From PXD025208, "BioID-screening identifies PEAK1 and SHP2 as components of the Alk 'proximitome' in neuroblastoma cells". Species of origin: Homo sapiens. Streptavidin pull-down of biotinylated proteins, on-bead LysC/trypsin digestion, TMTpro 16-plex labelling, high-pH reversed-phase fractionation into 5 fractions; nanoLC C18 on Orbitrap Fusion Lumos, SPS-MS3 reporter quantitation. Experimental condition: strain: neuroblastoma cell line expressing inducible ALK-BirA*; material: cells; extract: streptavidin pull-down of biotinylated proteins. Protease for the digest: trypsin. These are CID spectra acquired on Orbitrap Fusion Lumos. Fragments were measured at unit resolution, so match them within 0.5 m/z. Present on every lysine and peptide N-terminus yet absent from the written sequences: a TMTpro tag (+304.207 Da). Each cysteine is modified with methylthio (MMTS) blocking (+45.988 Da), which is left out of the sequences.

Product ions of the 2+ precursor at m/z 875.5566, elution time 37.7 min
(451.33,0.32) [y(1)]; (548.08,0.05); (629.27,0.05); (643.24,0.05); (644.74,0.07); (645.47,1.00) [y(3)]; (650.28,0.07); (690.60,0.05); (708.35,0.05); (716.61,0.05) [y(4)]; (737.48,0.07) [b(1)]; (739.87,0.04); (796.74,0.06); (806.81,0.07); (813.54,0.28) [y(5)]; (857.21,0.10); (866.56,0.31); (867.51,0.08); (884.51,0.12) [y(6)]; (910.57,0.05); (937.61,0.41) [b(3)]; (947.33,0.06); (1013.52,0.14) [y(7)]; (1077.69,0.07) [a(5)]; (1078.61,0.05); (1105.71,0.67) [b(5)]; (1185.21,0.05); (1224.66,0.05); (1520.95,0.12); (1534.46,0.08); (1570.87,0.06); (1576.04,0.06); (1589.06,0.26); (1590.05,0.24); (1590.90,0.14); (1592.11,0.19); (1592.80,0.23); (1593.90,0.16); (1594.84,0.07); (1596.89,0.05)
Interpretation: KEAPAPPK [confident, 99%]
Mods: only the fixed ones
Backbone bonds with an ion: 6 of 7
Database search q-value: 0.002
Residues whose order the peaks leave open: none